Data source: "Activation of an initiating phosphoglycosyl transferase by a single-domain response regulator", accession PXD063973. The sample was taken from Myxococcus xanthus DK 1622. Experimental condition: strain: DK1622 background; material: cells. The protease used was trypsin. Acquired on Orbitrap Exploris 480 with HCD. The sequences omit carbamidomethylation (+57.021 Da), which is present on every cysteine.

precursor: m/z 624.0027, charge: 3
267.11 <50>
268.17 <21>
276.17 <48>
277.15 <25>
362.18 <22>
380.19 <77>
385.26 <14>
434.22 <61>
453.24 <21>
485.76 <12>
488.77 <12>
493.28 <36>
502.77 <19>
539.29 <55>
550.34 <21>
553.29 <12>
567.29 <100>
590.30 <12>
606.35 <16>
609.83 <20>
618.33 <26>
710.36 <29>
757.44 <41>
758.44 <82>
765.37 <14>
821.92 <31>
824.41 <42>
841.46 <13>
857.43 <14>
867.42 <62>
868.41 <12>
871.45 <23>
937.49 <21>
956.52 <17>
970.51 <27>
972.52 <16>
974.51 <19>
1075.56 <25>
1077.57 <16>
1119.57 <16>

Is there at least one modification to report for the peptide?
Modifications to report: none.

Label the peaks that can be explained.
550.34 (y4), 710.36 (y5 +C), 824.41 (y6 +N), 937.49 (y7 +L), 765.37 (y12++), 821.92 (y13++ +L), 871.45 (y14++ +V), 618.33 (prec-NH3+++)

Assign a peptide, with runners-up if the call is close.
KVLGKDYELNCYLVR
Assignment confidence: 99%
Competing matches: none close

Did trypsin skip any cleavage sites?
The missed-cleavage count is 2, with no cut after K1 and K5.

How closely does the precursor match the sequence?
Since the calculated m/z is 624.0012, the error works out to +2.4 ppm.